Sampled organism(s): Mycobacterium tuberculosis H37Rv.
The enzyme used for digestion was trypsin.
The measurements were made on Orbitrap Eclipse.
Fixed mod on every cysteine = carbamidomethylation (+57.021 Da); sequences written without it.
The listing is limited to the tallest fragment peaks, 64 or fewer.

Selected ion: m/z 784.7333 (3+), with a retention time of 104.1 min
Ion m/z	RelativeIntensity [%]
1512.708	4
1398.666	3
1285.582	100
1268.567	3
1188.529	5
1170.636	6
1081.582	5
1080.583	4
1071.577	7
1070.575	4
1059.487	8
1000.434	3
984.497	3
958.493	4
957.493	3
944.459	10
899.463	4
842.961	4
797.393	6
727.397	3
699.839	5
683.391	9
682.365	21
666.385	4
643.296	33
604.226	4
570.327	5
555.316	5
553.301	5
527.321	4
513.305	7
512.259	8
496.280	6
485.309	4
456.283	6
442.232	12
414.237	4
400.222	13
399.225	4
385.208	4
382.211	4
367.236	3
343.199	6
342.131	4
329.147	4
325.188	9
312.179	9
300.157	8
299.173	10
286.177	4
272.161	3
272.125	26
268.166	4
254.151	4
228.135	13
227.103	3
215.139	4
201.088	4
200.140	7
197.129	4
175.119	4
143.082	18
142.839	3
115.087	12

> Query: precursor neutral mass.
Take the m/z, subtract 1.00728, multiply what remains by 3, and you get 2351.178 Da.

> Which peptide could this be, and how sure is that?
- AAELGITAINIPEDFDGIAEHR - near certain

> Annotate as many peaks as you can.
1285.582 y11
643.296 y11++
272.125 b3
682.365 y6
143.082 b2
228.135 int. IN
400.222 int. TAIN
442.232 b5
115.087 a2
299.173 int. AIN
944.459 y8
312.179 y2
325.188 int. NIP
1059.487 y9
512.259 y4
200.140 int. IN-CO
797.393 y7
343.199 int. GITA
1188.529 y10
699.839 y12++
555.316 b6
175.119 y1
342.131 int. PED
1512.708 y13
414.237 a5
215.139 int. IT
254.151 int. GIT-H2O
201.088 int. AE
385.208 b4
286.177 int. ITA
268.166 int. ITA-H2O
604.226 int. PEDFD
197.129 int. IT-H2O
527.321 a6
227.103 int. PE
272.161 int. GIT
727.397 b8
1398.666 y12
1268.567 y11-NH3
984.497 y18++
Likely also present: ADIVVLDIEDAVAPK [z=2] - b3 300.157, b4 399.225, y5 485.309, y9 957.493, y10 1070.575